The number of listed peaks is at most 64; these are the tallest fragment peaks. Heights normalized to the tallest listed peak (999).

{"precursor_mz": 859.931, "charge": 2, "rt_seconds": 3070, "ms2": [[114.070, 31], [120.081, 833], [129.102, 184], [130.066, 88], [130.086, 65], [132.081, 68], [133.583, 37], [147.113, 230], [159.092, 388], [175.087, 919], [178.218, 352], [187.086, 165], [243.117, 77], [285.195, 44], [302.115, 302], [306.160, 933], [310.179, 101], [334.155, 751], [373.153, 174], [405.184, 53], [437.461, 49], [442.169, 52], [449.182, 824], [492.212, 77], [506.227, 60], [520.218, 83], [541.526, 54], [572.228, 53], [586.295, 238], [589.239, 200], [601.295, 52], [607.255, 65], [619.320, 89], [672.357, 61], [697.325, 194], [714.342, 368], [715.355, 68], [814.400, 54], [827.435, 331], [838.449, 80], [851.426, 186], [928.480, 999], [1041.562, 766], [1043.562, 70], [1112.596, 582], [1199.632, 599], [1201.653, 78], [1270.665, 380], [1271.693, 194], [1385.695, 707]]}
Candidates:
  FWDASAITLQM[+31.9898]LYK, probability 0.90
Formula: C80H119N17O23S; Monoisotopic mass: 1717.8385 Da; Intensity explained: 80%; Bonds covered: 11 of 13; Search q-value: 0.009
Peak annotations:
m/z 147.113: y1
m/z 310.179: y2
m/z 586.295: y4
m/z 714.342: y5
m/z 827.435: y6
m/z 928.480: y7
m/z 1041.562: y8
m/z 1112.596: y9
m/z 1199.632: y10
m/z 1270.665: y11
m/z 1385.695: y12
m/z 334.155: b2
m/z 449.182: b3
m/z 520.218: b4
m/z 607.255: b5
m/z 129.102: y1-H2O
m/z 130.086: y1-NH3
m/z 697.325: y5-NH3
m/z 589.239: b5-H2O
m/z 306.160: a2
m/z 851.426: p-NH3++
m/z 302.115: int(WD)
m/z 373.153: int(WDA)
m/z 405.184: int(LQM[+31.9898])
m/z 506.227: int(TLQM[+31.9898])
m/z 120.081: imm(F)
m/z 159.092: imm(W)
m/z 715.355: y5 13C

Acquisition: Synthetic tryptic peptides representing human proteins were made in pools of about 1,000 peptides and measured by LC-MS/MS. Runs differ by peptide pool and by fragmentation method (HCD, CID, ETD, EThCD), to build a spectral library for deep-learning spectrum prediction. Sample details: run type: standard; material: synthetic tryptic peptide pool. Instrument: Orbitrap Fusion ETD, HCD. The peptides are synthetic standards.